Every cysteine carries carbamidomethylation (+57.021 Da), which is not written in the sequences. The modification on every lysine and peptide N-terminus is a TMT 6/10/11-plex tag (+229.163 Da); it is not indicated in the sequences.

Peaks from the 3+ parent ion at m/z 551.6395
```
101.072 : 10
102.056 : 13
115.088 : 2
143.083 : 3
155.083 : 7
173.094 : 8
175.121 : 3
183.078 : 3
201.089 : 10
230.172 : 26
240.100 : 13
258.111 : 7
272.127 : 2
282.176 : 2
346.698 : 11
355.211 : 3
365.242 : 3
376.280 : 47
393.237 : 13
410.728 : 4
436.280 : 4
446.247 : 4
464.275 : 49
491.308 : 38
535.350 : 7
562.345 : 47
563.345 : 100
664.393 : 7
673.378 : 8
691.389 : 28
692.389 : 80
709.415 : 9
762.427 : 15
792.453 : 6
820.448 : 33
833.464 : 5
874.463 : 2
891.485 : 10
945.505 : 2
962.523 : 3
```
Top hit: YAVEQAAEADK [0.99]
Chemical formula: C67[13C]8H119N15[15N]2O24; Error: +8.7 ppm; Matched intensity: 93%; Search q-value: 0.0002; Source protein: Band 7 protein (Dhaf_3314, B8G2I2); Species: Desulfitobacterium hafniense; Measured neutral mass: 1651.897 Da
Interpreted peaks: y1 at 376.280, y2 at 491.308, y3 at 562.345, y4 at 691.389, y5 at 762.427, y6 at 833.464, b1 at 393.237, b2 at 464.275, b3 at 563.345, b4 at 692.389, b5 at 820.448, b6 at 891.485, b7 at 962.523, y4-H2O at 673.378, b6-NH3 at 874.463, b7-NH3 at 945.505, a1 at 365.242, a2 at 436.280, a3 at 535.350, a4 at 664.393, a5 at 792.453, internal-AA-CO at 115.088, internal-AA at 143.083, internal-AE-CO at 173.094, internal-AE-H2O at 183.078, internal-AE at 201.089, internal-EQ-H2O at 240.100, internal-EQ at 258.111, internal-AAE at 272.127, Q immonium at 101.072, E immonium at 102.056, cleaved tag at 230.172

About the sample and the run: The sample material stems from Desulfitobacterium hafniense DCB-2. For digestion, trypsin was used. Acquisition: HCD on Orbitrap Fusion Lumos.